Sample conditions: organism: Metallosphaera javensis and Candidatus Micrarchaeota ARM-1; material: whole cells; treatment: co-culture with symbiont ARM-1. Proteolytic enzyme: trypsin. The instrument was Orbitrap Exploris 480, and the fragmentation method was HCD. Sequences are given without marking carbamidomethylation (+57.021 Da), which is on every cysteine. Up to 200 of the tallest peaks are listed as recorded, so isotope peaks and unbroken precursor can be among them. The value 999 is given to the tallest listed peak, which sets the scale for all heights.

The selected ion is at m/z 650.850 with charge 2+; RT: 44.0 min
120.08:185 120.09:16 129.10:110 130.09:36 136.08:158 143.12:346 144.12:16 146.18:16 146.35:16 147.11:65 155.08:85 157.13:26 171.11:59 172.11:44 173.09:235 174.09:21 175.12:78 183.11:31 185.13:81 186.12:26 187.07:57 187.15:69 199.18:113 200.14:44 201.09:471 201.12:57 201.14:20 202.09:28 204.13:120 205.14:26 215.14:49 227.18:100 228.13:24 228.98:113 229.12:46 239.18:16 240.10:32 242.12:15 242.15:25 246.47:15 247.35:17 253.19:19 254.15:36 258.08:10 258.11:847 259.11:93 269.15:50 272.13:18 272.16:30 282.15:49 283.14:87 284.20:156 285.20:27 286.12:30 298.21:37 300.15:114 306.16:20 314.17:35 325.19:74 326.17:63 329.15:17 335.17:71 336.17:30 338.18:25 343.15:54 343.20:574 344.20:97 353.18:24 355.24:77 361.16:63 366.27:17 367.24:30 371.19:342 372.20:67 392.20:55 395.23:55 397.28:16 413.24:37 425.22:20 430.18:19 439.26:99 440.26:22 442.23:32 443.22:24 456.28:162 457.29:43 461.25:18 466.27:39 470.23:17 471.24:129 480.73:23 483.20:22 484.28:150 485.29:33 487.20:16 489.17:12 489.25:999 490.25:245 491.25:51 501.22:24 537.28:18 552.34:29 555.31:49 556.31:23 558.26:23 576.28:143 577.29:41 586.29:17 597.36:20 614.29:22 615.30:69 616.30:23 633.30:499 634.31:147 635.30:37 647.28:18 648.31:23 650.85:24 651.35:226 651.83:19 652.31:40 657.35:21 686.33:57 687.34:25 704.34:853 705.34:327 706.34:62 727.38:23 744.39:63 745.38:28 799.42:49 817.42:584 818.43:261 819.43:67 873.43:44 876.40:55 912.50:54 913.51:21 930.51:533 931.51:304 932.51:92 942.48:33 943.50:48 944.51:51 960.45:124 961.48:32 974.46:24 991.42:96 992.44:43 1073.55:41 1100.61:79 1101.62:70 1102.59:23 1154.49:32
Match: AEGILIAGSPGMGK
Reliability: very high
PTMs: none; Formula: C56H97N15O18S; Monoisotopic mass: 1299.6857 Da; Matched intensity: 76%; Backbone bonds with an ion: 12 of 13; Neutral mass: 1299.685 Da; Residues whose order the peaks leave open: A1-E2
Assigned peaks: 129.10 is y1-H2O; 130.09 is y1-NH3; 143.12 is int. GI-CO; 144.12 is int. GI-CO isotope; 147.11 is y1; 155.08 is int. PG; 157.13 is int. IA-CO; 171.11 is int. GI; 173.09 is a2; 174.09 is a2 isotope; 185.13 is int. IA; 186.12 is y2-H2O; 187.07 is int. EG; 199.18 is int. IL-CO; 201.09 is b2; 202.09 is b2 isotope; 204.13 is y2; 205.14 is y2 isotope; 227.18 is int. IL; 240.10 is b3-H2O; 242.12 is int. GSP; 242.15 is int. IAG; 258.11 is b3; 259.11 is b3 isotope; 282.15 is int. EGI-H2O; 284.20 is int. GIL; 285.20 is int. GIL isotope; 286.12 is int. PGM; 298.21 is int. LIA; 300.15 is int. EGI; 335.17 is y3; 336.17 is y3 isotope; 343.15 is int. PGMG; 343.20 is a4; 344.20 is a4 isotope; 353.18 is b4-H2O; 355.24 is int. LIAG; 371.19 is b4; 372.20 is b4 isotope; 392.20 is y4; 397.28 is int. GILI; 413.24 is int. EGIL; 456.28 is a5; 457.29 is a5 isotope; 466.27 is b5-H2O; 484.28 is b5; 485.29 is b5 isotope; 489.25 is y5; 490.25 is y5 isotope; 491.25 is y5 2nd isotope; 576.28 is y6; 577.29 is y6 isotope; 597.36 is b6; 615.30 is y7-H2O; 616.30 is y7-H2O isotope; 633.30 is y7; 634.31 is y7 isotope; 650.85 is p++; 686.33 is y8-H2O; 687.34 is y8-H2O isotope; 704.34 is y8; 705.34 is y8 isotope; 706.34 is y8 2nd isotope; 799.42 is y9-H2O; 817.42 is y9; 818.43 is y9 isotope; 819.43 is y9 2nd isotope; 912.50 is y10-H2O; 913.51 is y10-H2O isotope; 930.51 is y10; 931.51 is y10 isotope; 932.51 is y10 2nd isotope; 1100.61 is y12; 1101.62 is y12 isotope